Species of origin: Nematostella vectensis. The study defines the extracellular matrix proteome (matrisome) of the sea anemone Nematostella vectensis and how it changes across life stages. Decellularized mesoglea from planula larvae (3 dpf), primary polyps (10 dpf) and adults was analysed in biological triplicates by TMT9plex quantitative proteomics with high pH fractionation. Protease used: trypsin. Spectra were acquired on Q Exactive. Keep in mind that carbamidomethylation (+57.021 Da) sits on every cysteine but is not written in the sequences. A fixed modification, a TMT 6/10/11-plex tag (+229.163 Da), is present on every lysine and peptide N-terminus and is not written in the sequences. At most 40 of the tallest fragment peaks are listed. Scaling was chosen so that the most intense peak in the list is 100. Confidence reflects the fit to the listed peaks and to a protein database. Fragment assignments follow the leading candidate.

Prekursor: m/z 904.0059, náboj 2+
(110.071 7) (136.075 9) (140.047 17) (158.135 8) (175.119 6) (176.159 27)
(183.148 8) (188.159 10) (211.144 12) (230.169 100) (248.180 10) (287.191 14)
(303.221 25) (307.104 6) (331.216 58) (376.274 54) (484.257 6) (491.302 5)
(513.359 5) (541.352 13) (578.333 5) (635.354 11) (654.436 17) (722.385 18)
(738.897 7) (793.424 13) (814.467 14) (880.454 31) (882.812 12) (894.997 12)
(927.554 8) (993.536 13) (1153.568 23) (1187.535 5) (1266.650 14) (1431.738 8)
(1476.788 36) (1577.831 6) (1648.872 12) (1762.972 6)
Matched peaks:
376.274 → y1
491.302 → y2
578.333 → y3
635.354 → y4
722.385 → y5
793.424 → y6
880.454 → y7
993.536 → y8
1153.568 → y9
1266.650 → y10
1476.788 → y12
738.897 → y12^2
331.216 → b1
541.352 → b3
654.436 → b4
814.467 → b5
927.554 → b6
1431.738 → b12
303.221 → a1
513.359 → a3
894.997 → prec-18^2
183.148 → internal PL-28
211.144 → internal PL
484.257 → internal PLLC
230.169 → intact tag
Match: TPLLCISASGSDK
Certainty: secure
Close rivals: none found
Molecular formula: C72[13C]8H137N17[15N]2O25S
Monoisotopic mass: 1805.9963 Da
Bonds covered: 11 of 12
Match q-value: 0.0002
Source protein: Uncharacterized protein (NEMVEDRAFT_v1g162633, A7RTU8)
Organism: Nematostella vectensis
Stretches of unproven order: P2-L3